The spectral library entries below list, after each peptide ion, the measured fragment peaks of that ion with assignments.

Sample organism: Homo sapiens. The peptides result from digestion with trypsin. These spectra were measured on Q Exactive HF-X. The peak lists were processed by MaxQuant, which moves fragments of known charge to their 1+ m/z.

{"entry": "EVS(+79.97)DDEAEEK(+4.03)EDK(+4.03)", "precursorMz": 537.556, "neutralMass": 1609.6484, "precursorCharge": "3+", "ions": [[450.219, 100], [1284.567, 41, "y11-H3PO4"], [856.450, 40, "y7"], [526.282, 27], [1100.520, 27, "y9"], [967.480, 23, "y8-H2O"], [201.123, 22, "a2"], [469.241, 21], [266.165, 20, "y2"], [323.171, 19], [439.239, 18], [785.413, 16, "y6"], [510.183, 16], [1494.666, 15], [767.400, 13, "y6-H2O"], [1312.561, 13], [211.108, 13, "b2-H2O"], [300.083, 12], [1475.656, 12], [638.360, 11, "y5-H2O"], [492.171, 11], [1458.644, 11], [349.151, 11], [656.376, 11], [595.305, 10], [493.239, 10], [395.156, 10], [1294.551, 9], [440.278, 9], [1266.557, 9], [292.171, 9], [377.197, 9, "y3-H2O"], [245.076, 8], [381.197, 8], [387.233, 7], [985.490, 7, "y8"], [395.208, 6, "y3"], [1215.543, 6, "y10"], [977.519, 6], [275.144, 6], [958.481, 5], [621.216, 5], [656.370, 5, "y5"], [639.228, 5], [354.187, 5], [429.128, 5], [527.325, 5, "y4"], [244.160, 5], [488.250, 5], [217.082, 5], [493.558, 4], [1082.503, 4, "y9-H2O"], [248.190, 4], [967.471, 4], [838.441, 4, "y7-H2O"], [282.074, 4], [509.249, 4], [274.163, 4], [201.088, 3], [212.140, 3], [635.288, 3], [411.213, 3], [949.463, 3], [424.227, 3]]}
Chance of being right: 0.99

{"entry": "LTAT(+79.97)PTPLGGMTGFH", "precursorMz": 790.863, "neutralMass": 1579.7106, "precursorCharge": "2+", "ions": [[738.427, 100], [916.436, 77, "y9"], [1114.537, 52, "y11"], [1197.575, 32, "y12-H3PO4"], [1268.611, 30, "y13-H3PO4"], [369.213, 22, "b4-H3PO4"], [706.297, 20, "y7"], [1482.740, 19], [1421.648, 17], [215.139, 15, "b2"], [1017.483, 11, "y10"], [1267.597, 11], [851.511, 11], [988.568, 10], [256.129, 10], [1464.725, 9], [1096.528, 9, "y11-H2O"], [1284.595, 9], [1393.661, 8], [567.315, 8, "b6-H3PO4"], [1250.601, 7], [1146.638, 7], [898.419, 7, "y9-H2O"], [570.339, 6], [1179.562, 6], [1873.994, 6], [819.386, 6, "y8"], [461.214, 6, "y4"], [549.305, 6], [268.166, 6, "b3-H2O"], [1318.718, 6], [265.059, 5], [1534.742, 5], [761.363, 5], [351.204, 5], [348.095, 5], [809.448, 5], [1545.848, 5], [360.165, 5, "y3"], [268.130, 4], [649.281, 4, "y6"], [826.377, 4], [224.103, 4], [1369.670, 4, "y14-H3PO4"], [852.525, 4], [1446.783, 4], [303.146, 4, "y2"], [528.225, 4], [1744.953, 4], [323.172, 3], [613.296, 3], [1198.561, 3], [282.145, 3], [251.151, 3], [1003.028, 3], [754.371, 3], [353.182, 3], [209.093, 3], [577.773, 3], [808.953, 3], [1403.654, 3], [715.384, 3], [959.467, 3], [1855.987, 3]]}
Chance of being right: 0.99

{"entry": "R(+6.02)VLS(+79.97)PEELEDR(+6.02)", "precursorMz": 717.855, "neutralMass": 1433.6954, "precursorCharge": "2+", "ions": [[1336.729, 100], [1434.700, 20, "precursor"], [1354.739, 13], [893.434, 12, "y7"], [444.303, 12, "b4-H3PO4"], [1318.707, 10], [1156.595, 5, "b10-H3PO4"], [296.167, 4, "y2"], [668.381, 4], [1041.572, 3, "b9-H3PO4"], [1174.605, 2, "y10-H3PO4"], [799.439, 2, "b7-H3PO4"], [1075.540, 2, "y9-H3PO4"], [538.297, 2, "y4"], [1416.693, 2], [278.191, 1], [962.452, 1, "y8-H3PO4"], [375.286, 1, "b3"], [670.389, 1, "b6-H3PO4"], [262.198, 1, "b2"], [667.336, 1, "y5"], [1139.558, 1, "b9"]]}
Chance of being right: 0.99